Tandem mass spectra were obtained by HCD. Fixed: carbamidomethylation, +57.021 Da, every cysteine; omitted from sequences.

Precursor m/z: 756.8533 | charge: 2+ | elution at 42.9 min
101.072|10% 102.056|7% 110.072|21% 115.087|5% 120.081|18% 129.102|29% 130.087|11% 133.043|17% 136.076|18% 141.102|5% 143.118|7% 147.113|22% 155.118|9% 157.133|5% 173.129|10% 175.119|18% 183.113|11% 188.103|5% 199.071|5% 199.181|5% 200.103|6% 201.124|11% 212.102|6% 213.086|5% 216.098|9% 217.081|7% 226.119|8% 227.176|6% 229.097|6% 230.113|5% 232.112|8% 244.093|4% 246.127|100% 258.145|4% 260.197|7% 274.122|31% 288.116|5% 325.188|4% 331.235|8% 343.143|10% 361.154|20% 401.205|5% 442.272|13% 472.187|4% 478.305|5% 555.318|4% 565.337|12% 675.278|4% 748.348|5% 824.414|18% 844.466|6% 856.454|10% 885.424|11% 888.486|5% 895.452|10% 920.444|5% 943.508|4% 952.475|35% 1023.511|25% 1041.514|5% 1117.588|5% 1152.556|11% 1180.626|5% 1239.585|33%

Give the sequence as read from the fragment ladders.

Neutral mass 1511.692 Da (precursor m/z 756.8533, 2+).

y series, C-terminal end first, starting from the mass of water plus a proton (19.018):
y1 147.113: +128.095 = K
y2 260.197: +113.084 = L/I
y3 331.235: +71.038 = A
y4 478.305: +147.070 = F
y5 565.337: +87.032 = S
y ion 824.414: +259.077 = an unresolved gap
y ion 895.452: +71.038 = A
y ion 952.475: +57.023 = G
y ion 1023.511: +71.036 = A
y ion 1152.556: +129.045 = E
y ion 1239.585: +87.029 = S
Gap between the last y ion and the whole peptide (MH+): 273.11 = perhaps C(+57.02) + L/I, or S + W (order unknown)

Series: b; read from: N-terminus; start: a proton (1.007):
b2 274.122: +273.115 = perhaps C(+57.02) + L/I, or S + W (order unknown)
b3 361.154: +87.032 = S

That gives [273.115 Da]SEAGA[259.077 Da]SFALK; these steps do not settle the rest. Read L as L or I.

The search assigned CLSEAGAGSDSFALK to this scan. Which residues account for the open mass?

273.115 = C[+57.0215]L (calculated 273.115)
259.077 = GSD (calculated 259.080)
Whole peptide: calculated 1511.693 Da, measured 1511.692.

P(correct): 0.99
Labelled peaks: 102.06 -> imm(E); 120.08 -> imm(F); 129.10 -> y1-18; 130.09 -> y1-17; 133.04 -> a1; 147.11 -> y1; 173.13 -> int LS-28; 183.11 -> int LS-18; 199.07 -> int SE-18; 200.10 -> int AGA; 201.12 -> int LS; 216.10 -> int AGS; 217.08 -> int SE; 246.13 -> a2; 260.20 -> y2; 274.12 -> b2; 331.24 -> y3; 343.14 -> b3-18; 361.15 -> b3; 401.21 -> int LSEA; 472.19 -> b4-18; 478.31 -> y4; 565.34 -> y5; 824.41 -> y8; 895.45 -> y9; 952.48 -> y10; 1023.51 -> y11; 1152.56 -> y12; 1239.59 -> y13